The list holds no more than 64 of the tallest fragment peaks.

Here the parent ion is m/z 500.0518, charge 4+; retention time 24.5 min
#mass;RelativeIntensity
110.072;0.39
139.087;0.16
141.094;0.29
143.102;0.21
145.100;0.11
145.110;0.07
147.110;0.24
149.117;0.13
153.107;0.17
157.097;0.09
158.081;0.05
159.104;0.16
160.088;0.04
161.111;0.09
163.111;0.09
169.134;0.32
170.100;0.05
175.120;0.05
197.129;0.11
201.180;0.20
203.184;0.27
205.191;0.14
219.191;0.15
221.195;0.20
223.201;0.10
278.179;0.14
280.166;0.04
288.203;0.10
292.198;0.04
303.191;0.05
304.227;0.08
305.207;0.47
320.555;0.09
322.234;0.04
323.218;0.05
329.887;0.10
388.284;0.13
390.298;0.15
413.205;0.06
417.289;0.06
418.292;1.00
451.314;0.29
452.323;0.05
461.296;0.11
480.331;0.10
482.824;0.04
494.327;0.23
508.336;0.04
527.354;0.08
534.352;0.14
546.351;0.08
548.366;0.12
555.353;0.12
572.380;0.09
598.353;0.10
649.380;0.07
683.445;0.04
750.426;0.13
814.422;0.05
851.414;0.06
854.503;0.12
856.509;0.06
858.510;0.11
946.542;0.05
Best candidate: [+304.2054]-LHK[+304.2054]PVTDM[+15.9949]K[+304.2054] (0.98)
Modifications: an iTRAQ 8-plex tag on the N-terminus, an iTRAQ 8-plex tag on K3, oxidation on M8 and an iTRAQ 8-plex tag on K9 | Elemental formula: C68[13C]21H153N22[15N]3O23S | Monoisotopic mass: 1996.1907 Da | Matched intensity: 40% | Stretches of unproven order: P4-V5, T6-D7
Explained peaks:
- y1, 451.314
- y2, 598.353
- y4, 814.422
- b1, 418.292
- b2, 555.353
- b2++, 278.179
- b3++, 494.327
- b3+++, 329.887
- y2-CH4SO, 534.352
- y3-CH4SO, 649.380
- y4-CH4SO, 750.426
- y6-CH4SO, 946.542
- a1, 390.298
- a2, 527.354
- Imm-H, 110.072
- intact tag, 305.207

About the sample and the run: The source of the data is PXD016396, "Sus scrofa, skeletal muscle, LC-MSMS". Material from Sus scrofa domesticus was analysed. The proteins were cleaved with trypsin. Measured on Orbitrap Fusion (HCD).